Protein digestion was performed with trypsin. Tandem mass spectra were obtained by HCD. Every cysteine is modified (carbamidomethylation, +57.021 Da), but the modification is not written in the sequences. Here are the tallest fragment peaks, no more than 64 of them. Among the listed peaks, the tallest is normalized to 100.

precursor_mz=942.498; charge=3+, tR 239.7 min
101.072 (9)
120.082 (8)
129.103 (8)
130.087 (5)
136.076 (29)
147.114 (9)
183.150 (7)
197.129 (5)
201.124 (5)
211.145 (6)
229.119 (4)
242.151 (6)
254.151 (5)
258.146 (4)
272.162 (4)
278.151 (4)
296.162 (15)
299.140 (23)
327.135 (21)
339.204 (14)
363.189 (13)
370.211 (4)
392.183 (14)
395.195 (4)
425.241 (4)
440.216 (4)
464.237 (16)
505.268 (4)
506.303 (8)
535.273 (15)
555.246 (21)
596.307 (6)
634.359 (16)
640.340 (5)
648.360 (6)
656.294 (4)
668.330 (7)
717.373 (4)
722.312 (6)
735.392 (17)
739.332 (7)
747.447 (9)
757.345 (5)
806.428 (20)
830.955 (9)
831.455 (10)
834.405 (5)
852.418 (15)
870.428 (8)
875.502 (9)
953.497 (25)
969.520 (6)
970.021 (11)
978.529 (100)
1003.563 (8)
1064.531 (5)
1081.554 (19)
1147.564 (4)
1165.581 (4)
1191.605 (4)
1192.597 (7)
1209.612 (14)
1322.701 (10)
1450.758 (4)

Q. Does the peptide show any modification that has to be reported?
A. No, none to report.

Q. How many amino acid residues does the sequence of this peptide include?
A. The peptide has 25 residues.

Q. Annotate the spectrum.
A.
147.11 → y1 +K
363.19 → y3 +SE
464.24 → y4 +T
535.27 → y5 +A
648.36 → y6 +L
735.39 → y7 +S
806.43 → y8 +A
953.50 → y9 +F
1081.55 → y10 +Q
1209.61 → y11 +Q
1322.70 → y12 +L
1450.76 → y13 +Q
830.96 → y15^2+ +PL
978.53 → y18^2+ +PPT
327.14 → b2 +YY
440.22 → b3 +L
555.25 → b4 +D
668.33 → b5 +I
870.43 → b7 +TT
1064.53 → b9 +PP
1165.58 → b10 +T
129.10 → y1-H2O
130.09 → y1-NH3
258.15 → y2-H2O
717.37 → y7-H2O
1191.61 → y11-H2O
1192.60 → y11-NH3
596.31 → y11-H2O^2+
969.52 → y18-H2O^2+
970.02 → y18-NH3^2+
852.42 → b7-H2O
1147.56 → b10-H2O
299.14 → a2
640.34 → a5
183.15 → PL-CO internal
201.12 → SL internal
211.15 → PL internal
229.12 → LD internal
242.15 → LQ internal
254.15 → ASL-H2O internal
272.16 → ASL internal
278.15 → TPP-H2O internal
296.16 → TPP internal
339.20 → PLQ internal
370.21 → QLQ internal
392.18 → YLD internal
505.27 → YLDI internal
506.30 → PPTPL internal
634.36 → PPTPLQ internal
101.07 → imm. Q
120.08 → imm. F
136.08 → imm. Y
831.46 → y15^2+ M+1

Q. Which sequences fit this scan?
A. YYLDITTPPTPLQLQQFASLATSEK
ID confidence: near certain

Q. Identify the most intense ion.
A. Peak m/z 978.529 -> y18^2+: the last 18 residues (PPTPLQLQQFASLATSEK), charge 2+.

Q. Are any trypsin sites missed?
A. No.